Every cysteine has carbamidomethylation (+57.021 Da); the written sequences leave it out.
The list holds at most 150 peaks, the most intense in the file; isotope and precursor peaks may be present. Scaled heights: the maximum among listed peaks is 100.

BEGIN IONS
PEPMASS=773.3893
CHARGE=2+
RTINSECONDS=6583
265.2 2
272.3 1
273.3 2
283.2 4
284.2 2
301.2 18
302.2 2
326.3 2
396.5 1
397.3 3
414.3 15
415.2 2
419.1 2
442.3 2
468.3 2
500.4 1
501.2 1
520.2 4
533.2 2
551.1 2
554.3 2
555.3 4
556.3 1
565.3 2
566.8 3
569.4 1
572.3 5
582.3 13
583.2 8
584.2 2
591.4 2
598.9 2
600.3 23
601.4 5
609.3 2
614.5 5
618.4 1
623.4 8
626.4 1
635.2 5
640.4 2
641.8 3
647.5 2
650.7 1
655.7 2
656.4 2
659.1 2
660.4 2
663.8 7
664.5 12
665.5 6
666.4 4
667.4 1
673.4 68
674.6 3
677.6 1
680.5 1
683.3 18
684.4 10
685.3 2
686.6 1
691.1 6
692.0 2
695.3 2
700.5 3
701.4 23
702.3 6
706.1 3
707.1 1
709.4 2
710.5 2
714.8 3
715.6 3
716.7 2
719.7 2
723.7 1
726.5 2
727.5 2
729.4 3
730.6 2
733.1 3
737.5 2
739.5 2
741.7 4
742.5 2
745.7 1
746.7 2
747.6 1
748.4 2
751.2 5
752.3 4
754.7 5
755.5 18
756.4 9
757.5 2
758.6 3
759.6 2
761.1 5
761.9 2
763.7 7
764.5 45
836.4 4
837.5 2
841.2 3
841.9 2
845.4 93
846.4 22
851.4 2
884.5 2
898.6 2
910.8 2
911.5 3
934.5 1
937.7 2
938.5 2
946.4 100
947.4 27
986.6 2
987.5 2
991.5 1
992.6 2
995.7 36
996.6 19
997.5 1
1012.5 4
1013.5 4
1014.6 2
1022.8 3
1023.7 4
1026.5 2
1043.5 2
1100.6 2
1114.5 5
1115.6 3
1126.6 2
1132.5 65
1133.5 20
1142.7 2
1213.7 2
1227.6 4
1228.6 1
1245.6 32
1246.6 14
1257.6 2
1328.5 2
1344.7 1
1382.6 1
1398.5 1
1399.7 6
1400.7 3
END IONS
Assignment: NSVLWTPLDCAAAK (99%)
PTMs: only the fixed ones; Bonds covered: 9 of 13; Neutral mass: 1544.764 Da; Order taken from the database: N1-V3, C10-A11
Interpreted peaks:
m/z 520.2: y5
m/z 748.4: y7
m/z 845.4: y8
m/z 946.4: y9
m/z 1132.5: y10
m/z 1245.6: y11
m/z 301.2: b3
m/z 414.3: b4
m/z 600.3: b5
m/z 701.4: b6
m/z 911.5: b8
m/z 1257.6: b11
m/z 1399.7: b13
m/z 1114.5: y10-H2O
m/z 1227.6: y11-H2O
m/z 283.2: b3-H2O
m/z 397.3: b4-NH3
m/z 582.3: b5-H2O
m/z 683.3: b6-H2O
m/z 572.3: a5
m/z 764.5: prec-H2O^2+
m/z 415.2: b4 13C
m/z 601.4: b5 13C
m/z 702.3: b6 13C
m/z 846.4: y8 13C
m/z 947.4: y9 13C
m/z 1133.5: y10 13C
m/z 1246.6: y11 13C
m/z 1400.7: b13 13C

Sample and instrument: Sample organism: Magallana gigas. Conditions of this sample: material: gill mitochondria; extract: phosphoprotein-enriched mitochondrial proteins. Digestion was done with trypsin. Fragmentation was done with CID. Expect fragment mass errors of up to 0.5 m/z.